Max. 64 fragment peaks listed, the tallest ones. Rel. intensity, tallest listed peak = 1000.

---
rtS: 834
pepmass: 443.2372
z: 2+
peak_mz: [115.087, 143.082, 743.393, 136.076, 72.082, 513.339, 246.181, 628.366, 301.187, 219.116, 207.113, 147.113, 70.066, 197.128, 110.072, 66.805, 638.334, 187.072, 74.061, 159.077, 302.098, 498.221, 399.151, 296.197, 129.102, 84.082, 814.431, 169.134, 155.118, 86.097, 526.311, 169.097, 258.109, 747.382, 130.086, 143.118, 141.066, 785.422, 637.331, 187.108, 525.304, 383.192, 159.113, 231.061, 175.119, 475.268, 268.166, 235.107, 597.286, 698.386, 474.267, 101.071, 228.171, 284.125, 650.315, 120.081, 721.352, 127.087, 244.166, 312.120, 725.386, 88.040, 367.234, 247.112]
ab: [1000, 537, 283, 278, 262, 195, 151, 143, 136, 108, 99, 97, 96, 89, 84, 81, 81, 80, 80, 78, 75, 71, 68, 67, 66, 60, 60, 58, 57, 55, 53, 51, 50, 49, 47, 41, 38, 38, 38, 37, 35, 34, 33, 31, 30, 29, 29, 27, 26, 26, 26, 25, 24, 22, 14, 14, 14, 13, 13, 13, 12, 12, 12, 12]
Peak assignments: 115.087 = a2; 143.082 = b2; 743.393 = y7; 72.082 = imm(V); 513.339 = y5; 246.181 = y2; 628.366 = y6; 147.113 = y1; 70.066 = imm(P); 197.128 = int PV; 187.072 = int AD; 159.077 = int AD-28; 302.098 = int ADD; 399.151 = int DDAP; 296.197 = int PVV; 129.102 = y1-18; 84.082 = imm(K-17); 814.431 = y8; 169.134 = int PV-28; 169.097 = int AP; 258.109 = b3; 130.086 = y1-17; 383.192 = int DAPV; 231.061 = int DD; 268.166 = int APV; 228.171 = y2-18; 284.125 = int DAP; 721.352 = b8-18; 725.386 = y7-18; 88.040 = imm(D); 367.234 = int APVV
Best candidate: AADDAPVVK
Probability: 0.99
Monoisotopic mass: 884.4603 Da | Intensity explained: 68% | Bond coverage: 6 of 8 | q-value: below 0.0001 | From protein: Type IV pilus assembly ATPase PilB (pilB, Q1D098) | Residues: 173-181 | Species: Myxococcus xanthus

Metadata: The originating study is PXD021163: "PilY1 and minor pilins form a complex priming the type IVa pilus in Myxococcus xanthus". Biological source: Myxococcus xanthus DK 1622. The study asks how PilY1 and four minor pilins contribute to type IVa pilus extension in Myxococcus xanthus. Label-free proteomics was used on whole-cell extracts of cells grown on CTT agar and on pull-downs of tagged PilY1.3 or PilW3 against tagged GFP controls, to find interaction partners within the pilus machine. The sample: strain: DK1622 derivative. Cleavage enzyme: trypsin. The instrument in this experiment was Q Exactive.